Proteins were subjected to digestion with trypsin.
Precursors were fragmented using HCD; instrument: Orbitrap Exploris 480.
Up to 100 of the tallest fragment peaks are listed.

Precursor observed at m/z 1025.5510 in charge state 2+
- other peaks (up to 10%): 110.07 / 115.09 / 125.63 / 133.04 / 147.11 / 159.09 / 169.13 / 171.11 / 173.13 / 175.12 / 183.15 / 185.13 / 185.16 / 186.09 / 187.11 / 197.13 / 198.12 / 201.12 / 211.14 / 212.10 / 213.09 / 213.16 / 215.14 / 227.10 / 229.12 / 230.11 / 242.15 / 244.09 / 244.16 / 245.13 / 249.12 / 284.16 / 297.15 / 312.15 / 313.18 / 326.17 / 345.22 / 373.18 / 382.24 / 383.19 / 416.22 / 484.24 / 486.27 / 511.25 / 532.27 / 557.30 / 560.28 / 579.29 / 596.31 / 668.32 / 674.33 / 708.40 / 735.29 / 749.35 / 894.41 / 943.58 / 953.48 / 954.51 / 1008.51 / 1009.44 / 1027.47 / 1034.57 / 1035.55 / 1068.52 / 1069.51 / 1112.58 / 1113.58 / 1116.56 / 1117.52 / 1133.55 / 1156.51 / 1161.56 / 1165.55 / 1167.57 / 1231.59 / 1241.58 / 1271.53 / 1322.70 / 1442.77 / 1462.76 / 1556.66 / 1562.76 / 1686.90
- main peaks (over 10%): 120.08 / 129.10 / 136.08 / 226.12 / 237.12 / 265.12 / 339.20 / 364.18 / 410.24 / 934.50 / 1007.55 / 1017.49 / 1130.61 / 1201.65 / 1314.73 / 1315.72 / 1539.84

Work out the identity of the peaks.
175.12: y1
345.22: y3
708.40: y6
934.50: y8
1130.61: y10
1201.65: y11
1314.73: y12
1442.77: y13
1539.84: y14
1686.90: y15
265.12: b2
364.18: b3
511.25: b4
1112.58: y10-H2O
1113.58: y10-NH3
557.30: y10-NH3^2+
237.12: a2
169.13: internal PV-CO
171.11: internal AV
173.13: internal LS-CO
185.13: internal LA
197.13: internal PV
198.12: internal PQ-CO
201.12: internal LS
226.12: internal PQ
227.10: internal PE
242.15: internal QL
245.13: internal FP
313.18: internal QLA
326.17: internal VPE
339.20: internal PQL
373.18: internal FPQ
410.24: internal PQLA
486.27: internal FPQL
120.08: imm. F
136.08: imm. Y

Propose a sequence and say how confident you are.
  TYVFPQLAPVPELSYAVR (99%)

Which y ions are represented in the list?
y1, y3, y6, y8, y10, y11, y12, y13, y14 and y15.

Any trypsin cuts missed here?
None were missed.